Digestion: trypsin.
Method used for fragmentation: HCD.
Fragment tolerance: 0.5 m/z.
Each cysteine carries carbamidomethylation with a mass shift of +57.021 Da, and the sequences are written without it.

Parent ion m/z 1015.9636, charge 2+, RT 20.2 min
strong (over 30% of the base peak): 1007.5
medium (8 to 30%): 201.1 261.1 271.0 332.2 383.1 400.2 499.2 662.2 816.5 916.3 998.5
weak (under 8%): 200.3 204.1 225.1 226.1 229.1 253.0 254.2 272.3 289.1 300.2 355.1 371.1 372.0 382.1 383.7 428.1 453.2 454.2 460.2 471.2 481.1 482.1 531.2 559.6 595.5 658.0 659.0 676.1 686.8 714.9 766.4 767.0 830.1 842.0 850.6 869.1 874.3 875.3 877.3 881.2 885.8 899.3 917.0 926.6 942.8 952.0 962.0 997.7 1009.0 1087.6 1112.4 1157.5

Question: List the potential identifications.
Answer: QAAEVCGGGGGGRPDMAQAGGK
Est. probability: 0.99
Alternatives: none

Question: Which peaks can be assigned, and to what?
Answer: 204.1 [y2], 253.0 [b3-H2O], 254.2 [b3-NH3], 261.1 [y3], 271.0 [b3], 332.2 [y4], 382.1 [b4-H2O], 383.1 [b4-NH3], 400.2 [b4], 460.2 [y5], 471.2 [a5], 499.2 [b5], 531.2 [y6], 662.2 [y7], 816.5 [y18++], 874.3 [y9], 875.3 [y9 iso1], 916.3 [y20++ or a11], 952.0 [y21++], 1087.6 [y11], 1157.5 [b13]